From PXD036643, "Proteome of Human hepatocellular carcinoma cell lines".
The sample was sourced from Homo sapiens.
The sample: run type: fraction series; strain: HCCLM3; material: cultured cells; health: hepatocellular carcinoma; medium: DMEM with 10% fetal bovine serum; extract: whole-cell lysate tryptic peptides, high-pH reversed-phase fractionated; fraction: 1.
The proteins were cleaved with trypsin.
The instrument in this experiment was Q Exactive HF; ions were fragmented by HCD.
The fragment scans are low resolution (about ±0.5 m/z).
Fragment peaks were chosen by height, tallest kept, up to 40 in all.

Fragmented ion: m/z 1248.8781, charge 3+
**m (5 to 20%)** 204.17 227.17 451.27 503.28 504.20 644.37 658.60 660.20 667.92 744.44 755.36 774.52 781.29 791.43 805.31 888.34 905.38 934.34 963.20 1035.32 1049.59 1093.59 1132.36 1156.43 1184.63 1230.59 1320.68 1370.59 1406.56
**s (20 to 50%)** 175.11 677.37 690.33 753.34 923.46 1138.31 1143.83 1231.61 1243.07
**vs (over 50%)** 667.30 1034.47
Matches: {"SLDGAEFSRPASVSENHDAGPDGDKRDEDGESGGQR": 0.90}
Modifications: none
Formula: C149H230N50O64
Theoretical neutral mass: 3743.6280 Da
Precursor mass error: -4.1 ppm
Intensity explained: 48%
Backbone bonds with an ion: 12 of 35
Protein: Band 4.1-like protein 1 (EPB41L1, Q9H4G0)
Residues: 430-465
Peak labels:
y1: 175.11
y5: 504.20
y12^2+: 667.30
y7: 690.33
y14^2+: 753.34
y22^3+: 781.29
y8: 805.31
y17^2+: 888.34
y18^2+: 923.46
y9: 934.34
y20^2+: 1049.59
y33^3+: 1143.83
parent-18^3+: 1243.07
b27^2+: 1406.56